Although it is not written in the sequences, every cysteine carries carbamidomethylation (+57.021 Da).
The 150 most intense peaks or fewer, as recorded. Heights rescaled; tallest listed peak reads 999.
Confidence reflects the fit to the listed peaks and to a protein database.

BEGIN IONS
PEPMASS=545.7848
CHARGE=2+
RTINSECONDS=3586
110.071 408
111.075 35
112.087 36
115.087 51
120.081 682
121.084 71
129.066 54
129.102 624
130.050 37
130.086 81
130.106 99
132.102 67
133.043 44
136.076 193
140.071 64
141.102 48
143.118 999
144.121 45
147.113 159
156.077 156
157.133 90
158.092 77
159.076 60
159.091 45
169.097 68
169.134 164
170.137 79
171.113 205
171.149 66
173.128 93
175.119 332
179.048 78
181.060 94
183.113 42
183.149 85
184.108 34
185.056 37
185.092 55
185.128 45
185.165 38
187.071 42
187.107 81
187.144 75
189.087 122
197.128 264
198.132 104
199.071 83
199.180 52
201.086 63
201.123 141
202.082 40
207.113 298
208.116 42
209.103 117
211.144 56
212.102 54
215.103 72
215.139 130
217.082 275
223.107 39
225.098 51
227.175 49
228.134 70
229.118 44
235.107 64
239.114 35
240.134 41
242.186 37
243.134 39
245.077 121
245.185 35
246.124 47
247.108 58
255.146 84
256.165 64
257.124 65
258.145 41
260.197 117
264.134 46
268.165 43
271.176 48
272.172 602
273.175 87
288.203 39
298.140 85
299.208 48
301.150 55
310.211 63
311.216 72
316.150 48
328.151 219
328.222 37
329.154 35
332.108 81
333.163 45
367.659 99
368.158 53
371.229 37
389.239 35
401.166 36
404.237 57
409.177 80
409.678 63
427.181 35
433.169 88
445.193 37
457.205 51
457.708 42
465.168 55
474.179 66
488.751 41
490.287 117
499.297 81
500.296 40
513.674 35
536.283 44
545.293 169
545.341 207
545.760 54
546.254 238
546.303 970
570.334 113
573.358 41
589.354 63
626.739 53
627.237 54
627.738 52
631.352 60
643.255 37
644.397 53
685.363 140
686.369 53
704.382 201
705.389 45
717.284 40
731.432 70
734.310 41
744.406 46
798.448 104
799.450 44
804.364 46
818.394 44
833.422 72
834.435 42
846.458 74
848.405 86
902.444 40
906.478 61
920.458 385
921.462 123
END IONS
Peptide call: GISEDVTELK - 0.99
Mods: none | Elemental formula: C46H79N11O19 | Calculated mass: 1089.5554 Da | Precursor mass error: -0.3 ppm | Share of listed intensity explained: 24% | Backbone bonds with an ion: 8 of 9 | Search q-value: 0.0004 | Protein match: Isoleucine--tRNA ligase, mitochondrial (IARS2, G3MWG4) | Order taken from the database: G1-I2
Annotation: 147.113 [y1], 260.197 [y2], 389.239 [y3], 490.287 [y4], 589.354 [y5], 704.382 [y6], 833.422 [y7], 920.458 [y8], 171.113 [b2], 258.145 [b3], 129.102 [y1-H2O], 130.086 [y1-NH3], 242.186 [y2-H2O], 371.229 [y3-H2O], 902.444 [y8-H2O], 240.134 [b3-H2O], 143.118 [a2], 298.140 [internal DVT-H2O], 316.150 [internal DVT], 332.108 [internal SED], 445.193 [internal ISED], 130.106 [y1-H2O isotope], 144.121 [a2 isotope], 705.389 [y6 isotope], 921.462 [y8 isotope]

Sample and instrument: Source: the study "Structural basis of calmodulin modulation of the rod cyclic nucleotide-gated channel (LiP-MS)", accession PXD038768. The sample under study is from Bos taurus. Experimental condition: material: rod outer segment membranes. Proteins were proteolysed with trypsin. For these measurements the instrument was Orbitrap Exploris 480 and fragmentation was done by HCD.